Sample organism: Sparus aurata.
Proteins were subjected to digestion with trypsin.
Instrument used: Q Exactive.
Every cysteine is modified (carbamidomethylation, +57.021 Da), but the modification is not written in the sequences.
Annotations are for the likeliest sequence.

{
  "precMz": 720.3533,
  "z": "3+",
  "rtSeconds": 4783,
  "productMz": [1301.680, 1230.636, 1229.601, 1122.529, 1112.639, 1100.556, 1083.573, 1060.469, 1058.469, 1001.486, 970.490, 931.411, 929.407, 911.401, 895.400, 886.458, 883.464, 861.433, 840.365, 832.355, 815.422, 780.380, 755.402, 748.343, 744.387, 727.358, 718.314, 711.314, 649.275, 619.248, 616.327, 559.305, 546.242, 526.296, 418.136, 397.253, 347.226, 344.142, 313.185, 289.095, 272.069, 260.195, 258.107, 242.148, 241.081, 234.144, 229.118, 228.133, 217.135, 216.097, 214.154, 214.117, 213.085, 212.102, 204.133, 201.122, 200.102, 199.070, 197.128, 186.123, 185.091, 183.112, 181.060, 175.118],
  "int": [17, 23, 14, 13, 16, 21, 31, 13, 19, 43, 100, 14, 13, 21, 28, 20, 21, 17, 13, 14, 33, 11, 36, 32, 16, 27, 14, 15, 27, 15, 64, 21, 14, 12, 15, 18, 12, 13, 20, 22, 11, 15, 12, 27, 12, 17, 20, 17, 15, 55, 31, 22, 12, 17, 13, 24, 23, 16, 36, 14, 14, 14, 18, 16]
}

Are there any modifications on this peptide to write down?
No, none to report.

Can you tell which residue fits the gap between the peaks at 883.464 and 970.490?
The interval measures 87.026 and matches serine (S), residue mass 87.032.

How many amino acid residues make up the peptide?
Length: 18 residues.

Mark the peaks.
y2 +LK at 260.195; y3 +H at 397.253; y4 +E at 526.296; y6 +TQ at 755.402; y7 +Q at 883.464; y8 +S at 970.490; y9 +L at 1083.573; y10 +F at 1230.636; y11 +A at 1301.680; b2 +QL at 242.148; b3 +A at 313.185; b8 at 929.407; b6-H2O at 711.314; b7-H2O at 840.365; b8-H2O at 911.401; b9-H2O at 1058.469; a2 at 214.154; int CQE at 418.136

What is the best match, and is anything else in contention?
QLAQCQEAFLSQTQEHLK
Probability: 99%

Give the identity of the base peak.
The ion observed at m/z 970.490 is y8. It represents the last 8 residues (SQTQEHLK), charge 1+.

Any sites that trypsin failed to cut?
Zero missed sites.